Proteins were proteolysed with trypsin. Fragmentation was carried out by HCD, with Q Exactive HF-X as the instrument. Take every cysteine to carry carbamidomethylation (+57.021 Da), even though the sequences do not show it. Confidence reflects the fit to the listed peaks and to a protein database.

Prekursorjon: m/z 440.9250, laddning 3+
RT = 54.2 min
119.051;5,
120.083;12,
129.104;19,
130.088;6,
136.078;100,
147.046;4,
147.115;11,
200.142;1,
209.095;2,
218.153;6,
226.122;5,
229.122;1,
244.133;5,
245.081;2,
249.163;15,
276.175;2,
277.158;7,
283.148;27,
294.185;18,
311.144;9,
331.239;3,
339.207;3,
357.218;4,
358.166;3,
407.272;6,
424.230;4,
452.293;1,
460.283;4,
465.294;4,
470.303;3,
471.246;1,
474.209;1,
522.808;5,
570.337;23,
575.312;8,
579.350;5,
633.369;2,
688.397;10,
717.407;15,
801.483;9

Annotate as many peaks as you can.
147.115	y1
218.153	y2
331.239	y3
460.283	y4
575.312	y5
688.397	y6
801.483	y7
465.294	y8++
522.808	y9++
579.350	y10++
277.158	b2
633.369	b5
129.104	y1-H2O
130.088	y1-NH3
200.142	y2-H2O
249.163	a2
229.122	int LD
244.133	int DK
245.081	int DE
357.218	int LDK
358.166	int IDE
470.303	int LDKL
136.078	Imm-Y

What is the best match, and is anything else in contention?
YLDKLIDELAK
Posterior probability: 0.99

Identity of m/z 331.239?
m/z 331.239 is due to y3, that is, the last 3 residues (LAK), charge 1+.

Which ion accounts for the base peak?
The ion Imm-Y gives the peak at m/z 136.078; it corresponds to the immonium ion of tyrosine.